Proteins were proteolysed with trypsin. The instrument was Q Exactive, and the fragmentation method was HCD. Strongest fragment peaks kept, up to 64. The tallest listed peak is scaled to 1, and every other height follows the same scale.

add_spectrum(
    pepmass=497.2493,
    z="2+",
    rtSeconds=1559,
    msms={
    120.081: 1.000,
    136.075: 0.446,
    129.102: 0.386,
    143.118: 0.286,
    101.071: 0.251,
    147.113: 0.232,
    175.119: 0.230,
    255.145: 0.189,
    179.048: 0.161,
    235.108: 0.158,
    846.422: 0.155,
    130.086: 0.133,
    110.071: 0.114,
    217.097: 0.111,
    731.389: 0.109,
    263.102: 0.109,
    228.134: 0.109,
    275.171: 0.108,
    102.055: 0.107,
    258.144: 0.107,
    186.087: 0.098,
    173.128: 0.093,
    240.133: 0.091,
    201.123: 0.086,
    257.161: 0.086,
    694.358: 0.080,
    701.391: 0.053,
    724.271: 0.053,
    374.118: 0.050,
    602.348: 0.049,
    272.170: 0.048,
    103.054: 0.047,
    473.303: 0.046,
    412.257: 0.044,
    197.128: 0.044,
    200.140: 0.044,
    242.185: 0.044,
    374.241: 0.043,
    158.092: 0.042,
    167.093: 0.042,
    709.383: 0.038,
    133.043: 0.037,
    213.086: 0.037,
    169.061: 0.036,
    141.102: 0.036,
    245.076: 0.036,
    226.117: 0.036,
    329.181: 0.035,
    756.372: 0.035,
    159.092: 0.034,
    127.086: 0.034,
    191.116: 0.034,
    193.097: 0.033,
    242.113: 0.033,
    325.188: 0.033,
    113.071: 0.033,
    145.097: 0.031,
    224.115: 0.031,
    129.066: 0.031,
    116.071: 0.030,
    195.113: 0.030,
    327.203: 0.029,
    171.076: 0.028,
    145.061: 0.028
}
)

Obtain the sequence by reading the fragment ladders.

Since the precursor at m/z 497.2493 has charge 2+, its neutral mass is 992.484 Da.

y ladder, starting at 19.018 for water plus a proton, read from the C-terminus:
y1 147.113: +128.095 = K
y2 275.171: +128.058 = Q
y3 374.241: +99.070 = V
y4 473.303: +99.062 = V
y5 602.348: +129.045 = E
y6 731.389: +129.041 = E
y7 846.422: +115.033 = D
Spacing between the final y ion and MH+: 147.07 = F

The matching sequence is FDEEVVQK, which has a calculated mass of 992.481 Da.

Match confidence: secure
Labelled peaks: 101.071 imm. Q | 102.055 imm. E | 120.081 imm. F | 129.102 y1-H2O | 130.086 y1-NH3 | 147.113 y1 | 235.108 a2 | 257.161 y2-H2O | 258.144 y2-NH3 | 263.102 b2 | 275.171 y2 | 327.203 internal-VVQ | 374.118 internal-DEE | 374.241 y3 | 473.303 y4 | 602.348 y5 | 731.389 y6 | 846.422 y7